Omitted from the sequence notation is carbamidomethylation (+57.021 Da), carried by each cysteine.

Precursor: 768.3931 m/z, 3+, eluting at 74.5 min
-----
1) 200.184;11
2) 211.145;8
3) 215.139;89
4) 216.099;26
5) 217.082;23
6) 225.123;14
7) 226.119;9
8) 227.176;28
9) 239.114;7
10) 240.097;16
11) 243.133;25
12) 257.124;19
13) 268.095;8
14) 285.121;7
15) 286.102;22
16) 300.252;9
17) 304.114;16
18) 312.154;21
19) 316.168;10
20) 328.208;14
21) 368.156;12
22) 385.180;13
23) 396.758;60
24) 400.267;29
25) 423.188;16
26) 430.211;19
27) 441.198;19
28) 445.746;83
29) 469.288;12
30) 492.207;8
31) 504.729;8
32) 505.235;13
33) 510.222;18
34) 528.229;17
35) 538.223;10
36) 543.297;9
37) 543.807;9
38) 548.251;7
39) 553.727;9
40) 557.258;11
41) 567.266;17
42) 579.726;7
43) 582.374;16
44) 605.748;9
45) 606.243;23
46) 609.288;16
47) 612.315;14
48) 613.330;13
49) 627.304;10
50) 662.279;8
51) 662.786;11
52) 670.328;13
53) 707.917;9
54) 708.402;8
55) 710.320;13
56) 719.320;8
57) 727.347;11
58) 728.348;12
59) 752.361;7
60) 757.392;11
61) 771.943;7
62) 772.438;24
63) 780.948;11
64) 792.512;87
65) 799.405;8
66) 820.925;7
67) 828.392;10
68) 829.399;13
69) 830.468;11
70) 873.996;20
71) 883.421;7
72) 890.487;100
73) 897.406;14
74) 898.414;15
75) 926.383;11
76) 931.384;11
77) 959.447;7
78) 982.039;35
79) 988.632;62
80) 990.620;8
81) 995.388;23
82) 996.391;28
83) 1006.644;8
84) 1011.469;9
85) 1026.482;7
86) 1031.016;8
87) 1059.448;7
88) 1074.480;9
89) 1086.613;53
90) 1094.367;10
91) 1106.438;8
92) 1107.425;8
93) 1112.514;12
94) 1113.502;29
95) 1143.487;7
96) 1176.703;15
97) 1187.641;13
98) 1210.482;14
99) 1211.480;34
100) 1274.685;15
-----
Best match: ELSESVQQQSTPVPLIS(+79.97)PKR
Probability correct: 99%
Mods: phosphorylation on S17 | Calculated mass: 2302.1570 Da | Precursor mass error: +0.2 ppm | Backbone bonds with an ion: 7 of 19 | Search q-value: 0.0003 | Taxon: Homo sapiens | Order not fixed by the main ion series: E1-L2, S3-Q9, P12-V13, P14-I16, P18-R20
Fragment annotation:
- y7, 890.487
- a2, 215.139
- y7-H3PO4, 792.512
- y7^2+, 445.746
- y9-H3PO4, 988.632
- y7-H3PO4^2+, 396.758
- y9, 1086.613
- y18-H3PO4^2+, 982.039
- y3, 400.267
- int LI, 227.176
- int QS, 216.099
- b2, 243.133
- int SE, 217.082
- int SES-H2O, 286.102
- b3-H2O, 312.154
- y16-H3PO4^2+, 873.996
- int QQ, 257.124
- b4-H2O, 441.198
- b5-H2O, 528.229
- y4, 567.266
- int SES, 304.114
- y5-H3PO4, 582.374
- y11, 1274.685
- y11-H3PO4, 1176.703
- b2-H2O, 225.123
- int QQQ, 385.180
- y10, 1187.641
- y4-H3PO4, 469.288
- y13-NH3^2+, 757.392
- y14-H3PO4^2+, 780.948
- b6-H2O, 627.304
- b9-H2O, 1011.469
- y9^2+, 543.807
- int PL, 211.145
- y18^2+, 1031.016
- b8-H2O, 883.421
- y14-H2O^2+, 820.925

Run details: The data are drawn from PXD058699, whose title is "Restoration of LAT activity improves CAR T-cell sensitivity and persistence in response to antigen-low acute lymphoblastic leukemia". Sample from Homo sapiens. Proteins were proteolysed with trypsin. Instrument: Q Exactive HF-X, HCD.